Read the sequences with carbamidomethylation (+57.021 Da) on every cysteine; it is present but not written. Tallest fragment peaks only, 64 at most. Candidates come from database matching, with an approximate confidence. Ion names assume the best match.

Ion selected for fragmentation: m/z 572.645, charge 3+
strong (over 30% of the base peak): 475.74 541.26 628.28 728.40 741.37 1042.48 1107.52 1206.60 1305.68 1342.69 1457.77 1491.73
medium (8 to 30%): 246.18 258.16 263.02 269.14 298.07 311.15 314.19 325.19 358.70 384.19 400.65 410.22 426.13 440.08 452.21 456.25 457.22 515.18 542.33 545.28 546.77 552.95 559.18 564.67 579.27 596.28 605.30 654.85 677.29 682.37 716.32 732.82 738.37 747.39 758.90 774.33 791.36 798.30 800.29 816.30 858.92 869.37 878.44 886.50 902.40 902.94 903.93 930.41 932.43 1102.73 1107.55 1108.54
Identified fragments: y4 = 541.26 | y5 = 628.28 | y12++ = 728.40 | y6-NH3 = 774.33 | y6 = 791.36 | y7-NH3 = 902.40 | y11 = 1342.69
Putative IDs:
- FIIPNIVKYSPHCK (good, 90%)
Modifications: only the fixed ones; Calculated monoisotopic mass: 1714.9229 Da; Explained intensity: 15%; Bonds covered: 5 of 13; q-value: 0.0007; Species: Mus musculus; Measured neutral mass: 1714.913 Da; Residues the ladder does not order: F1-I2, P4-K8, P11-K14

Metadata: This sample is of Mus musculus origin. The sample: material: sperm from caudal epididymis; time: 8 weeks old; multiplexed genotypes: Tmem232 knockout and wild type. Peptides were generated by digestion with trypsin. Acquired on timsTOF Pro. The software merged each recognised isotope cluster into one peak at charge 1.